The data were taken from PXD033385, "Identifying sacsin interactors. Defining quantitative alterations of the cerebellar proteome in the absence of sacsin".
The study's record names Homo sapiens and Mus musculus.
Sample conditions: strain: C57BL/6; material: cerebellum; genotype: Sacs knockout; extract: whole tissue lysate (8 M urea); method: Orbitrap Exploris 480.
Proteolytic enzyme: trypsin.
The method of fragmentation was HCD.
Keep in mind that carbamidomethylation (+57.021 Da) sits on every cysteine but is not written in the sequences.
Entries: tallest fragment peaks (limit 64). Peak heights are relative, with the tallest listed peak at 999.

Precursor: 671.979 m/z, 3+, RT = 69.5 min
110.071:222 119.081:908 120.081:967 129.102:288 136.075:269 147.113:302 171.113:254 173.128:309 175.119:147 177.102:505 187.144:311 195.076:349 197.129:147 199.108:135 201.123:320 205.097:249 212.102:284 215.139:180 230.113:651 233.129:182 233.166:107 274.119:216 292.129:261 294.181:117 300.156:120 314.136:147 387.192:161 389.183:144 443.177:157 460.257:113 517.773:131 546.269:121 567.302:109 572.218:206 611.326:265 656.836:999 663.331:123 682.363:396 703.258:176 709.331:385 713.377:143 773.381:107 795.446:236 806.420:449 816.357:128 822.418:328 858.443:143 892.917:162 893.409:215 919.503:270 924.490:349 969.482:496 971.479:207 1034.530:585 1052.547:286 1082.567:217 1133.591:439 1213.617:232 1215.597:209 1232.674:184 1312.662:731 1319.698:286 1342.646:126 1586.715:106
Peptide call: TQPTDEEMLFIYS(fo)HFK (90%)
Mods: formylation on S13 | Monoisotopic mass: 2012.9190 Da | Intensity explained: 33% | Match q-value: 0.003 | Observed mass: 2012.915 Da | Residues whose order the peaks leave open: T1-Q2, P3-T4, D5-E6, S13-H14
Peak assignments:
110.071 immonium H
120.081 immonium F
129.102 y1-18
136.075 immonium Y
147.113 y1
212.102 b2-18
230.113 b2
294.181 y2
314.136 internal PTD
443.177 internal PTDE
546.269 y4
572.218 internal PTDEE
703.258 internal PTDEEM
709.331 y5
822.418 y6
892.917 y14(2+)
969.482 y7
1082.567 y8
1213.617 y9
1342.646 y10
1586.715 y12